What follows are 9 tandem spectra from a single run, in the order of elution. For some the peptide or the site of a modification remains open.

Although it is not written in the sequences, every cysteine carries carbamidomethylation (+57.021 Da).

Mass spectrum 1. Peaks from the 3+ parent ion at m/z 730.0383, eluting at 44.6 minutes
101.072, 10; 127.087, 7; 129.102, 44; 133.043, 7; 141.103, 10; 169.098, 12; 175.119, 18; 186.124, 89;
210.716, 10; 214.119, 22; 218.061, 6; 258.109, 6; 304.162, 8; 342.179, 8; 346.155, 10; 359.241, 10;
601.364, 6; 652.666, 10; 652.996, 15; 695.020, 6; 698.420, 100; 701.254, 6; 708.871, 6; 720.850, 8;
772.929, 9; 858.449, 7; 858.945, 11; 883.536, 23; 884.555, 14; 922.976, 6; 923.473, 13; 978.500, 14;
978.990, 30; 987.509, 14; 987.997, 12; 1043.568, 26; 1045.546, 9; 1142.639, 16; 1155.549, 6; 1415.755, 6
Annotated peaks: y1 175.119, y3 359.241, y5 601.364, y6 698.420, y8 883.536, y9 1043.568, y10 1142.639, y12 1415.755, y15²⁺ 858.449, y16²⁺ 922.976, b2 214.119, b3 342.179, y17-NH3²⁺ 978.500, a2 186.124, int(CG) 218.061, int(QE) 258.109, int(CGK) 346.155, imm Q 101.072, imm C(cam) 133.043, y15²⁺ M+1 858.945, y16²⁺ M+1 923.473
First choice: NVQEGDKCIVCGKPLEIAR isolated at M+2
Confidence: strong
Not ruled out: NVQ(deam)EGDKCIVCGKPLEIAR isolated at M+1, very weak
Deamidation and a 13C precursor both add about 1 Da.

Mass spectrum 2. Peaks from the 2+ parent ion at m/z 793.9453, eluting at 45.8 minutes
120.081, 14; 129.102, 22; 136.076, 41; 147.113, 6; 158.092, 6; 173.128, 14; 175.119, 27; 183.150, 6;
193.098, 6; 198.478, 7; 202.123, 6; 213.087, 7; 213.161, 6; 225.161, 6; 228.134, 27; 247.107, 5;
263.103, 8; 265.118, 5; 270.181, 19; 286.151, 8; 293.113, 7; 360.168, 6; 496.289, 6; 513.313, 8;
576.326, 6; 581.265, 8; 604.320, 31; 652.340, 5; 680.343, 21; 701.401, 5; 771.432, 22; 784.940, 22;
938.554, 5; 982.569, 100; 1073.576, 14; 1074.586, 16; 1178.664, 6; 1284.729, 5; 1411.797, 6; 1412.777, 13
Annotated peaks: y1 175.119, y5 513.313, y7 701.401, y10 982.569, b2 228.134, b5 604.320, b10 1073.576, y1-NH3 158.092, y3-NH3 286.151, y5-NH3 496.289, y12-NH3 1178.664, a5 576.326, imm Y 136.076, b10 M+1 1074.586
First choice: LNYGRPIASTPIAGR isolated at M+1
Confidence: strong

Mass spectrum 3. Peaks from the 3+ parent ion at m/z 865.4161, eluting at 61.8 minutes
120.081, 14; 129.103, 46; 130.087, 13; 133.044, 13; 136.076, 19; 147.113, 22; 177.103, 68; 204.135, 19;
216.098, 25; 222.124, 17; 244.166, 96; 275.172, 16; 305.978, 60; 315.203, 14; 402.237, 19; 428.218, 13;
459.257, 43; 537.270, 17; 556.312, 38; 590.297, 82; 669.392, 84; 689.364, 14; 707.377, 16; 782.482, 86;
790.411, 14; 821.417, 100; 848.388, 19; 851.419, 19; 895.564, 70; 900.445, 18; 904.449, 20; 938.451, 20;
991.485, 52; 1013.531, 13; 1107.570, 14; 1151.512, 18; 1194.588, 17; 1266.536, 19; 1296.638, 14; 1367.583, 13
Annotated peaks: y1 147.113, y2 244.166, y3 315.203, y4 402.237, y5 459.257, y6 590.297, y7 689.364, y8 790.411, y9 904.449, y10 991.485, y11 1151.512, y12 1266.536, y13 1367.583, b6 556.312, b7 669.392, b8 782.482, b9 895.564, y1-H2O 129.103, y1-NH3 130.087, int(NT) 216.098, imm C(cam) 133.044
First choice: KAGAEVILIGNCTDCSNTVMGSAPK isolated at M+1
Confidence: moderate
Not ruled out: KAGAEVILIGN(deam)CTDCSNTVMGSAPK, very weak
Deamidation and a 13C precursor both add about 1 Da.

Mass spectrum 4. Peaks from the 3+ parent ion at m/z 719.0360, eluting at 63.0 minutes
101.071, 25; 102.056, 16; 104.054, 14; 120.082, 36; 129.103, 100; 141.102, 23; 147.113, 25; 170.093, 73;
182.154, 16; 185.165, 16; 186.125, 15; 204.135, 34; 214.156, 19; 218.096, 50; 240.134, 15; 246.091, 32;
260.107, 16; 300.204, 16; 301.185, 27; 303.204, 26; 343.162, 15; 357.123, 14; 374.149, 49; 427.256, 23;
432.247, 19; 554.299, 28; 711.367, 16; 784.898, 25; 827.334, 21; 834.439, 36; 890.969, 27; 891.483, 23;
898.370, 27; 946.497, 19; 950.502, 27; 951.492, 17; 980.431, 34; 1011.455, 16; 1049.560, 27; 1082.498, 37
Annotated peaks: y1 147.113, y2 204.135, y3 303.204, y4 432.247, y8 950.502, y9 1049.560, y12²⁺ 711.367, y13²⁺ 784.898, y14²⁺ 834.439, y15²⁺ 890.969, b2 246.091, b3 374.149, y1-H2O 129.103, y2-H2O 186.125, y16-NH3²⁺ 946.497, b3-NH3 357.123, a2 218.096, int(MQ) 260.107, int(VEN) 343.162, imm Q 101.071, imm E 102.056, imm M 104.054, imm F 120.082
First choice: NMQIVFDEKVENFKEVGK isolated at M+1
Confidence: very strong

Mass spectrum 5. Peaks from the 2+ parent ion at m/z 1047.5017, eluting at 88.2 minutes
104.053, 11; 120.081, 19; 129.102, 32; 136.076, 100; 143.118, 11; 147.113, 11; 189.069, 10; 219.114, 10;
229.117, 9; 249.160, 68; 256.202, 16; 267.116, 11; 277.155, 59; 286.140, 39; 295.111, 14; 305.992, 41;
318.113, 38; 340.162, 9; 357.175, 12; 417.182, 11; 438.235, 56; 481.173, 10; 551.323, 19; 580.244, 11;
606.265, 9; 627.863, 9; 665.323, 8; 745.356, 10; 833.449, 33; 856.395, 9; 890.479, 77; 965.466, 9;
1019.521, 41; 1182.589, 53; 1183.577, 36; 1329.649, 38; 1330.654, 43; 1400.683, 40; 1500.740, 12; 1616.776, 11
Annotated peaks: y1 147.113, y4 438.235, y5 551.323, y8 833.449, y9 890.479, y10 1019.521, y11 1182.589, y12 1329.649, y12²⁺ 665.323, y13 1400.683, b2 277.155, y1-H2O 129.102, a2 249.160, int(MG) 189.069, int(AF) 219.114, int(EV) 229.117, int(YM-CO) 267.116, int(GEV) 286.140, int(YM) 295.111, int(MGE) 318.113, int(GPNA) 340.162, int(GEVA) 357.175, int(MGEV) 417.182, int(YMGE) 481.173, imm M 104.053, imm F 120.081, imm Y 136.076, y12 M+1 1330.654
First choice: IYMGEVAFYEGPNALGYAK isolated at M+1
Confidence: very strong

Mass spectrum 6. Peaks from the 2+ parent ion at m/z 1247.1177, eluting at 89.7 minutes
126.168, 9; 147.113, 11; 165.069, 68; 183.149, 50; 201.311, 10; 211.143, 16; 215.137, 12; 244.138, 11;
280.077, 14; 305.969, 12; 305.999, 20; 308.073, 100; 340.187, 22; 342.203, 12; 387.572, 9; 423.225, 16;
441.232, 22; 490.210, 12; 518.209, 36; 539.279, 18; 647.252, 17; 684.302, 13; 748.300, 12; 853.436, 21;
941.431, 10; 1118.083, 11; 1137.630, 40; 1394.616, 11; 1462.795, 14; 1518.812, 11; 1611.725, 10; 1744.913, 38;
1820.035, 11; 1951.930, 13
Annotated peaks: y1 147.113, y5 539.279, y8 853.436, y15 1518.812, y17 1744.913, b2 308.073, b4 518.209, b5 647.252, b6 748.300, b6-CH4SO 684.302, a2 280.077, int(PIE) 340.187, int(PIET) 441.232
First choice: M(ox)CPIETPEGPN(deam)IGLINSLGTYAK isolated at M+1
Confidence: weak
Not ruled out: M(ox)CPIETPEGPNIGLIN(deam)SLGTYAK isolated at M+1, weak

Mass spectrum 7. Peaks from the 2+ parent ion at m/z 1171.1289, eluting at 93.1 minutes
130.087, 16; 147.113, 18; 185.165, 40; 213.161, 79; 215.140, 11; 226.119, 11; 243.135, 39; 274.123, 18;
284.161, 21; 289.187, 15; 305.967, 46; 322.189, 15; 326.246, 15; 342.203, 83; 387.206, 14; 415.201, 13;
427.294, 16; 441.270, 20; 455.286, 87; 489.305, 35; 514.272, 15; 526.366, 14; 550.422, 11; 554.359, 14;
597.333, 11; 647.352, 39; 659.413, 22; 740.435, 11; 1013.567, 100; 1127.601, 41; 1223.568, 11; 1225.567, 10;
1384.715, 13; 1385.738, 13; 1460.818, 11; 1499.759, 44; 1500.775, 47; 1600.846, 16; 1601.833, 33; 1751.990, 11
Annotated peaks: y1 147.113, y3 289.187, y5 489.305, y7 659.413, y10 1013.567, y11 1127.601, y15 1499.759, y16 1600.846, b2 213.161, b3 326.246, b4 455.286, b5 554.359, b6 740.435, y1-NH3 130.087, a2 185.165, a4 427.294, a5 526.366, int(LE-CO) 215.140, int(PQ) 226.119, int(LE) 243.135, int(VLE) 342.203, int(VWT) 387.206, int(EVW) 415.201, int(VLEV) 441.270, y15 M+1 1500.775
First choice: LVLEVWTN(deam)GSINPQEGISLAAK isolated at M+1
Confidence: moderate
Not ruled out: LVLEVWTNGSIN(deam)PQEGISLAAK isolated at M+1, very weak

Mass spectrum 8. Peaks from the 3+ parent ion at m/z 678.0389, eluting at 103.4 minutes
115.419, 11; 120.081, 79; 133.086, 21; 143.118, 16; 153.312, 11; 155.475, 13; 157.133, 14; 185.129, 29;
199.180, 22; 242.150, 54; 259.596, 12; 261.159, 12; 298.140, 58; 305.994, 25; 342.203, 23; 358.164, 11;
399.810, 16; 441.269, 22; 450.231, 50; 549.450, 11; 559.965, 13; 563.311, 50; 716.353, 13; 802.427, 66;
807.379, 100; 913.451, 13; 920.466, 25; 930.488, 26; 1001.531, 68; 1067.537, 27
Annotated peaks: y4 450.231, y5 563.311, y7 807.379, y8 920.466, y9 1067.537, b3 342.203, b4 441.269, a2 199.180, int(AI-CO) 157.133, int(AI) 185.129, int(IF) 261.159, int(PEA) 298.140, imm F 120.081
First choice: LLDVIPEAIFLEDLSTSR isolated at M+1
Confidence: strong

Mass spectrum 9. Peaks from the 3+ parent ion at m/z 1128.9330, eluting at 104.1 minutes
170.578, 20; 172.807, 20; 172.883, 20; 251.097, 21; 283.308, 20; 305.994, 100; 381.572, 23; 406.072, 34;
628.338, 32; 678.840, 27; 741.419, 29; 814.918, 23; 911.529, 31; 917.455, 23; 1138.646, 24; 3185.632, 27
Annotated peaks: y7 628.338, y8 741.419, y10 911.529, y13 1138.646, b9 917.455
First choice: YPVIQGGMAWVATASLASAVSNAGGLGIIAAGNAPK isolated at M+1
Confidence: weak

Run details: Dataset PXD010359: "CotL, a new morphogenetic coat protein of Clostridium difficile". Sample: Clostridioides difficile 630. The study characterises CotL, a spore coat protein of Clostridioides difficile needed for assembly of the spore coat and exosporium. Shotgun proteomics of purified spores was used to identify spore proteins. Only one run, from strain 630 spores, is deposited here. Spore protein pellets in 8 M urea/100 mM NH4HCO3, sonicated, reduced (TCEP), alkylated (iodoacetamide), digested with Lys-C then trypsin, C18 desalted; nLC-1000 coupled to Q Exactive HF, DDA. Sample details: strain: 630; material: spores; extract: total spore proteins, urea 8 M. Proteolytic enzyme: trypsin. Spectra from Q Exactive HF, fragmentation method HCD.